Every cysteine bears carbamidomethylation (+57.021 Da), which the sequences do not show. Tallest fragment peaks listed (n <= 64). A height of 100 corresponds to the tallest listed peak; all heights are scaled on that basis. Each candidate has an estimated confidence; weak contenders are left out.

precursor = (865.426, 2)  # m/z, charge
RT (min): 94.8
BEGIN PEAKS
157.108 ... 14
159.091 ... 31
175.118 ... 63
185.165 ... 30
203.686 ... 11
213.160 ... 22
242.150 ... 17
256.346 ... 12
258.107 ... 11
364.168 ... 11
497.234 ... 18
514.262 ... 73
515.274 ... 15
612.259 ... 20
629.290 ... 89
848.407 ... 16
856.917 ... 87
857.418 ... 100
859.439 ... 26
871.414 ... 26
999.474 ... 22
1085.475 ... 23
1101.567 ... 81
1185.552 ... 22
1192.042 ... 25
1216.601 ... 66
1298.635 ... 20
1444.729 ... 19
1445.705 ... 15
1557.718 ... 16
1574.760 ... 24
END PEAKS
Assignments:
175.118 → y1
859.439 → y6
1101.567 → y8
1216.601 → y9
514.262 → b4
629.290 → b5
871.414 → b7
999.474 → b8
1185.552 → b9
1298.635 → b10
157.108 → y1-H2O
497.234 → b4-NH3
612.259 → b5-NH3
856.917 → precursor-NH3^2+
242.150 → internal IQ
258.107 → internal EQ
159.091 → imm W
857.418 → precursor-NH3^2+ 13C
Ranked matches:
#1 RELDDLEQWIQER - confident
Modified residues: none
Chemical formula: C74H116N22O26
Share of listed intensity explained: 77%
Backbone bonds with an ion: 7 of 12
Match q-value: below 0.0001
Residues the ladder does not order: R1-D4, L6-E7, Q11-E12

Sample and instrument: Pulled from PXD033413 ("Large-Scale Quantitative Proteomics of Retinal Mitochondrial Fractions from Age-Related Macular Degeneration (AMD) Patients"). The sample originates from Homo sapiens. Protease used: trypsin. Spectra were acquired on Orbitrap Fusion Lumos.